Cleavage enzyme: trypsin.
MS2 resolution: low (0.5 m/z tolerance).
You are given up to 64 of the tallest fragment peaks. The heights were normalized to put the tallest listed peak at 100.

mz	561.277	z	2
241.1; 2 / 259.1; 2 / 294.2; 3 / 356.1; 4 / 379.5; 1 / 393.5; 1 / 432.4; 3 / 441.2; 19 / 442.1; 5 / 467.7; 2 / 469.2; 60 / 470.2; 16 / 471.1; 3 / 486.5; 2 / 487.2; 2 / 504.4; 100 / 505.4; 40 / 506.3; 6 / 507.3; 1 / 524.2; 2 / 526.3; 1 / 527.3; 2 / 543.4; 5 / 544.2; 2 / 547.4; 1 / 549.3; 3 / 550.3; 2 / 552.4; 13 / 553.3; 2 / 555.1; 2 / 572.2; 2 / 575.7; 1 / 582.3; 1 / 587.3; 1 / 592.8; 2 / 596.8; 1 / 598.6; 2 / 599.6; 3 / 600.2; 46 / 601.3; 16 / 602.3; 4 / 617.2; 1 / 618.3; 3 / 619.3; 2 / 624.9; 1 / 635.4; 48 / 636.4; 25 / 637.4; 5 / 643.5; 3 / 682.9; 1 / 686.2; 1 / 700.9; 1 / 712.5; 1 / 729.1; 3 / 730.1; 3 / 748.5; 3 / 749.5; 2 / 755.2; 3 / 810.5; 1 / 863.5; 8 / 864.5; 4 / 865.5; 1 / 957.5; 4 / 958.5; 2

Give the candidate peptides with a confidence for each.
EEDLMPLFK
Probability: 0.99

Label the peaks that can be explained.
b2-H2O	241.1
y2	294.2
b3-H2O	356.1
y7^2+	432.4
b4-H2O	469.2
b4-H2O isotope	470.2
b4	487.2
y4	504.4
y4 isotope	505.4
parent-H2O^2+	552.4
b5-H2O	600.2
b5-H2O isotope	601.3
b5	618.3
y5	635.4
y5 isotope	636.4
y6	748.5
y6 isotope	749.5
y7	863.5
y7 isotope	864.5
b8-H2O	957.5
b8-H2O isotope	958.5

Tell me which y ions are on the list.
y2, y4, y5, y6 and y7.

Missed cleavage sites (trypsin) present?
The peptide contains none.

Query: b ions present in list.
b4 and b5.